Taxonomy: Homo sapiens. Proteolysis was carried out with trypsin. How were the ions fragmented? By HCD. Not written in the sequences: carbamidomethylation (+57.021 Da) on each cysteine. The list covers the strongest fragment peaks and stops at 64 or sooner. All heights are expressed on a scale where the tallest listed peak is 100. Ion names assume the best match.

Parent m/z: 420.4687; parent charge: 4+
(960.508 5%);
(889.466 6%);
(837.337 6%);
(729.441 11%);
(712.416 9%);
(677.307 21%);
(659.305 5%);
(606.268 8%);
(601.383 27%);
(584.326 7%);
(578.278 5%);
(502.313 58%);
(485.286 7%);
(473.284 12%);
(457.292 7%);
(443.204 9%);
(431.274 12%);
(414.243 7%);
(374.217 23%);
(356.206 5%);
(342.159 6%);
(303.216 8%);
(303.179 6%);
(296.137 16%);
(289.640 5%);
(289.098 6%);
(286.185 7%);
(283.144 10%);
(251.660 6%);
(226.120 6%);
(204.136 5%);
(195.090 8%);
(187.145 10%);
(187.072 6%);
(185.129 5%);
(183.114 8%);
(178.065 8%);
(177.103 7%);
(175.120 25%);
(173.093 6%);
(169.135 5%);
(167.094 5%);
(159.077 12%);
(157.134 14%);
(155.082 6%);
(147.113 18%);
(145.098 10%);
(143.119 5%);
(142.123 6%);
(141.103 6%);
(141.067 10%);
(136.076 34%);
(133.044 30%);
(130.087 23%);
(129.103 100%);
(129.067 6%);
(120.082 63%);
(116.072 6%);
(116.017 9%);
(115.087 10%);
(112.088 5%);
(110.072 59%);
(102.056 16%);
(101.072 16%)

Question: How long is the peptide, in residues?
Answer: Peptide length = 14 residues.

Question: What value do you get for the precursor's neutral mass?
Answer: 1677.846 Da, which is the difference m/z − 1.00728 multiplied by 4.

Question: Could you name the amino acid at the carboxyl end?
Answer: Lysine, K.

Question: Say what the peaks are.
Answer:
- y1+ +K, 147.113
- y2+ +R, 303.216
- y3+ +Q, 431.274
- y4+ +A, 502.313
- y4++, 251.660
- y5+ +V, 601.383
- y6+ +Q, 729.441
- y7+ +C, 889.466
- y8+ +A, 960.508
- y1-H2O+, 129.103
- y1-NH3+, 130.087
- y2-NH3+, 286.185
- y4-NH3+, 485.286
- y6-NH3+, 712.416
- a2+, 187.145
- int. TG-H2O, 141.067
- int. TG, 159.077
- int. GH-CO, 167.094
- int. GH, 195.090
- int. CQ, 289.098
- int. TGH, 296.137
- int. GHF, 342.159
- int. AQR, 356.206
- int. TGHF, 443.204
- imm(Q), 101.072
- imm(H), 110.072
- imm(R-NH3), 112.088
- imm(F), 120.082
- imm(C(cam)), 133.044
- imm(Y), 136.076

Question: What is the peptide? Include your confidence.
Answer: ITGHFYACQVAQRK
Match probability: 99%
Close rivals: none close

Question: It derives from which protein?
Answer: Insulin-like growth factor 2 mRNA-binding protein 3 (IGF2BP3, O00425), residues 539 to 552.

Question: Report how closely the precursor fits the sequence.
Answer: Error in ppm: +2.8 (calculated m/z 420.4675).

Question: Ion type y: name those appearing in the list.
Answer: y1, y2, y3, y4, y5, y6, y7 and y8.

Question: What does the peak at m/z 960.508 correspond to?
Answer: You are looking at y8+ at m/z 960.508, which corresponds to the last 8 residues (ACQVAQRK), charge 1+.